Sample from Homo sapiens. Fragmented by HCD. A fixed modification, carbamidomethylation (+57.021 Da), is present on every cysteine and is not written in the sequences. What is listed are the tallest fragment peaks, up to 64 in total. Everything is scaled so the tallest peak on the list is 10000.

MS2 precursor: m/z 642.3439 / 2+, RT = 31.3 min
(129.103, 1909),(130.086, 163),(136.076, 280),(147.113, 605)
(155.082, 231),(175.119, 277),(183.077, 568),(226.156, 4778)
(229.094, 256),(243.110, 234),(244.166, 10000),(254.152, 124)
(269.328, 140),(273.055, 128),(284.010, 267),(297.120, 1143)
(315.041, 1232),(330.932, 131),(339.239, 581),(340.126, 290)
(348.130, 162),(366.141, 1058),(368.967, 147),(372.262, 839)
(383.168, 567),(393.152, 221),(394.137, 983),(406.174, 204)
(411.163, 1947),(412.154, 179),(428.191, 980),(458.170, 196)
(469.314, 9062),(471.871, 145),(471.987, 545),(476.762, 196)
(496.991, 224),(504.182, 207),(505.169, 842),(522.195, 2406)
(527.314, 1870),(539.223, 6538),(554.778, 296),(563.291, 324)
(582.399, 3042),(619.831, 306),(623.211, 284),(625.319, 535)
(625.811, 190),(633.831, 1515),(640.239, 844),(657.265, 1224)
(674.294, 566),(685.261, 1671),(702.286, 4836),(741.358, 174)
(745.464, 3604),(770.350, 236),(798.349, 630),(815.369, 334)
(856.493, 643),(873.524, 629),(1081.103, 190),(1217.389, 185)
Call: [-17.0265]-QANNQYIPKPK
Conf.: secure, 99%
Alternatives: none
Molecular formula: C58H90N16O17 | Calculated monoisotopic mass: 1282.6670 Da | Precursor error: +4.9 ppm | Bond coverage: 9 of 10 | Protein: UDP-glucuronic acid decarboxylase 1 (UXS1, Q8NBZ7) | Location: 398-408 | Observed mass: 1282.673 Da
Identified fragments:
* 129.103 = y1-H2O
* 130.086 = y1-NH3
* 136.076 = Imm-Y
* 147.113 = y1
* 155.082 = a2
* 183.077 = b2
* 226.156 = y2-H2O
* 229.094 = internal NN
* 243.110 = internal NQ
* 244.166 = y2
* 297.120 = b3
* 339.239 = internal IPK
* 372.262 = y3
* 383.168 = a4
* 393.152 = b4-H2O
* 394.137 = b4-NH3
* 406.174 = internal NQY
* 411.163 = b4
* 428.191 = internal ANNQ
* 469.314 = y4
* 522.195 = b5-NH3
* 539.223 = b5
* 582.399 = y5
* 633.831 = precursor-NH3++
* 674.294 = a6
* 685.261 = b6-NH3
* 702.286 = b6
* 745.464 = y6
* 798.349 = b7-NH3
* 815.369 = b7
* 856.493 = y7-NH3
* 873.524 = y7